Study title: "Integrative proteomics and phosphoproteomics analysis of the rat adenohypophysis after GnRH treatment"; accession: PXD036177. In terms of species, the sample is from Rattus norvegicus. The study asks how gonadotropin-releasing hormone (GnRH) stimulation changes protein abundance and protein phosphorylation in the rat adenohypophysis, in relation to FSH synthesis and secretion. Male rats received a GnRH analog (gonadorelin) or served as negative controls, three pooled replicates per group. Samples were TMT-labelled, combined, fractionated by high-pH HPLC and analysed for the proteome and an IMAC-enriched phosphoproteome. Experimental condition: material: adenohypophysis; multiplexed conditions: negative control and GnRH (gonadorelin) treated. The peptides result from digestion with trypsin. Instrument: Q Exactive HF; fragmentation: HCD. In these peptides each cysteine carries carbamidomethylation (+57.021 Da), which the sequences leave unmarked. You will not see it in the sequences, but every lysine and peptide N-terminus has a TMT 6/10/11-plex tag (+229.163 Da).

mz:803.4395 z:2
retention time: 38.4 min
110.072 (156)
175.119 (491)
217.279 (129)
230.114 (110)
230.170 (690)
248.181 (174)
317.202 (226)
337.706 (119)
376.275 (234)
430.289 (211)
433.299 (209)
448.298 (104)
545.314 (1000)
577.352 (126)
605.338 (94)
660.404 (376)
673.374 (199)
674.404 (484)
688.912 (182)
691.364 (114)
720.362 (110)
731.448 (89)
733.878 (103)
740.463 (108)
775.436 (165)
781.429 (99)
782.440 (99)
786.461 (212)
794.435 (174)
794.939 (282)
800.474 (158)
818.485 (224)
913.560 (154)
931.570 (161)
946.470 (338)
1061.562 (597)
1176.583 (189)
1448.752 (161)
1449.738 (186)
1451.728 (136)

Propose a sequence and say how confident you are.
SLN(+0.98)ANTDITSLAR (almost certain, 99%)

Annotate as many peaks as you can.
y1 at 175.119, cleaved tag at 230.170, b1 at 317.202, b2 at 430.289, b3 at 545.314, y6 at 660.404, y7 at 775.436, parent-H2O++ at 794.435, parent-H2O++ isotope at 794.939, b7 at 946.470, y10 at 1061.562, y11 at 1176.583

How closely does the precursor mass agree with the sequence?
The calculated m/z comes out at 803.4359, for an error of +4.5 ppm.

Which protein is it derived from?
Kinesin-associated protein 3 (Kifap3, A0A0G2K0P1), residues 76 to 88; it is shared, with other genes numbering 1.

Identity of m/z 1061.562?
The identity of the m/z 1061.562 peak is y10: the last 10 residues (ANTDITSLAR), charge 1+.